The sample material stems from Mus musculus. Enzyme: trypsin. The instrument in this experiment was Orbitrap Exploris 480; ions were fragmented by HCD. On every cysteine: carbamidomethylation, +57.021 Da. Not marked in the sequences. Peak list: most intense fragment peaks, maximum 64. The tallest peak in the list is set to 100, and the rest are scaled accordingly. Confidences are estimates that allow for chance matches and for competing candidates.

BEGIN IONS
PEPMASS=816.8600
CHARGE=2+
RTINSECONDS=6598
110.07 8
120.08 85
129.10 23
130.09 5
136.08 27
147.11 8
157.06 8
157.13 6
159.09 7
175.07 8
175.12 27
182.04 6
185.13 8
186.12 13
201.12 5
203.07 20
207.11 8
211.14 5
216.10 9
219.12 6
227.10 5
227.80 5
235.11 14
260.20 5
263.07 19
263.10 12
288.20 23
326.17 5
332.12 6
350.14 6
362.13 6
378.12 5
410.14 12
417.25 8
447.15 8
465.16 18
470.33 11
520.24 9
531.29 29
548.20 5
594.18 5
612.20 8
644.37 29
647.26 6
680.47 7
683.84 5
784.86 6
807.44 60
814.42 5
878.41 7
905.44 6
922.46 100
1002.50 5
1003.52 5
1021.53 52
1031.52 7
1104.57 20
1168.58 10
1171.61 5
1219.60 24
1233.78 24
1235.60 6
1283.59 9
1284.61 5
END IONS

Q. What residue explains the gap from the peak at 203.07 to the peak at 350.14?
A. Observed 147.07, residue mass 147.07, matched to phenylalanine (F).

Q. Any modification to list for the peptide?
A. Yes. What should be reported: oxidation on M5.

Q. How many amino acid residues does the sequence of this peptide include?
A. The peptide has 13 residues.

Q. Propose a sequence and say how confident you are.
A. SDFDM[+15.9949]VDYLNELR
Posterior probability: 99%
Next best: none

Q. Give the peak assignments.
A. immonium F = 120.08, immonium Y = 136.08, a(2) = 175.07, y(1) = 175.12, b(2) = 203.07, internal DF-CO = 235.11, internal DM[+15.9949] = 263.07, internal DF = 263.10, y(2) = 288.20, b(3)-H2O = 332.12, b(3) = 350.14, internal FDM[+15.9949] = 410.14, y(3) = 417.25, b(4)-H2O = 447.15, b(4) = 465.16, internal YLNE = 520.24, y(4) = 531.29, b(5)-CH4SO = 548.20, b(5)-H2O = 594.18, b(5) = 612.20, y(5) = 644.37, parent-CH4SO^2 = 784.86, y(6) = 807.44, y(7)-NH3 = 905.44, y(7) = 922.46, y(8)-H2O = 1003.52, y(8) = 1021.53, y(9)-CH4SO = 1104.57, y(9) = 1168.58, y(10)-CH4SO = 1219.60, y(10) = 1283.59